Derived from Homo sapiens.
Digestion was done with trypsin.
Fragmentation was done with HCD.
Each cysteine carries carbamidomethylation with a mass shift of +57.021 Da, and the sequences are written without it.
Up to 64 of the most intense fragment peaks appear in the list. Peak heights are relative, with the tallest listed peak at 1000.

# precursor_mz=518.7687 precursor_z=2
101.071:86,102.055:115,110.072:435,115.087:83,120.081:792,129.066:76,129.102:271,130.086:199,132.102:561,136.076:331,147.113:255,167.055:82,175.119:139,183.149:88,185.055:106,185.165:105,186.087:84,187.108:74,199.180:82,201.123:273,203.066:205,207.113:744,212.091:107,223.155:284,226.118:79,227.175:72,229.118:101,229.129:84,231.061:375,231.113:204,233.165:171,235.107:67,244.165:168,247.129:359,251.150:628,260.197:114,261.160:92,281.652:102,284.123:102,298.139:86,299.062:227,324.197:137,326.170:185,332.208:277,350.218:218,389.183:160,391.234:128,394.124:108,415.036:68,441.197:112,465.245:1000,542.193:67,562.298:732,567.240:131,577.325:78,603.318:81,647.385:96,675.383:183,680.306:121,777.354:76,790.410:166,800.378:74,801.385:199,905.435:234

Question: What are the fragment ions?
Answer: 132.102 is y1 | 247.129 is y2 | 251.150 is b2 | 350.218 is b3 | 465.245 is b4 | 562.298 is b5 | 281.652 is b5^2+ | 675.383 is b6 | 790.410 is b7 | 905.435 is b8 | 229.118 is y2-18 | 332.208 is b3-18 | 223.155 is a2 | 647.385 is a6 | 326.170 is internal DPI | 441.197 is internal DPID | 110.072 is immonium H

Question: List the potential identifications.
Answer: HLVDPIDDL - firm, 99%

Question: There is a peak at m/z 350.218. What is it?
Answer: It is b3 at m/z 350.218: the first 3 residues (HLV), charge 1+.

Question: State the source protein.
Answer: D-glutamate cyclase, mitochondrial (DGLUCY, Q7Z3D6), residues 455 to 463.

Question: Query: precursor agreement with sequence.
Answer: Compared with the calculated m/z (518.7691), the error amounts to -0.8 ppm.

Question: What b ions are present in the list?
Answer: b2, b3, b4, b5, b6, b7 and b8.